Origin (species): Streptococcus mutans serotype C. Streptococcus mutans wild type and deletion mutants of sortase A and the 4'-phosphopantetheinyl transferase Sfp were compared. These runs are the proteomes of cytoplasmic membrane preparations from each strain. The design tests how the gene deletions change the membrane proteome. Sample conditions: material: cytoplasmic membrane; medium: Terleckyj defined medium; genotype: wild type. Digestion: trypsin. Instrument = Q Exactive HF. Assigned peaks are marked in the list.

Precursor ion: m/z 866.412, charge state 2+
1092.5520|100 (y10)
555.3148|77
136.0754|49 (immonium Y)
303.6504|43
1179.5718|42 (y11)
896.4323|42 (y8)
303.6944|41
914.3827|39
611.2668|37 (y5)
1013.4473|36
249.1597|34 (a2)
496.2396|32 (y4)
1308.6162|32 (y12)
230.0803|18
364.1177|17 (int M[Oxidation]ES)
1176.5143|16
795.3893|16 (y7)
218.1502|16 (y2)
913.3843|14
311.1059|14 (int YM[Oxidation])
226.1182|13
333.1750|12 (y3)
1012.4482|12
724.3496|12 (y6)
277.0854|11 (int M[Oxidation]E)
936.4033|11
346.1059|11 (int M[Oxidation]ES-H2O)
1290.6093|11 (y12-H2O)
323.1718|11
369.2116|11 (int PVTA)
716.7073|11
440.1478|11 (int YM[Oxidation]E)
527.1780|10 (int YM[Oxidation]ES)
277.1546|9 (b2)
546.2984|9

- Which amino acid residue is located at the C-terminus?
  Lysine (K).

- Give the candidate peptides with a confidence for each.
  IYM[Oxidation]ESPVTAIDYDAK - 99%

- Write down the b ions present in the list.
  b2.

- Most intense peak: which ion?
  Peak at m/z 1092.5520, assigned y10: the last 10 residues (PVTAIDYDAK), charge 1+.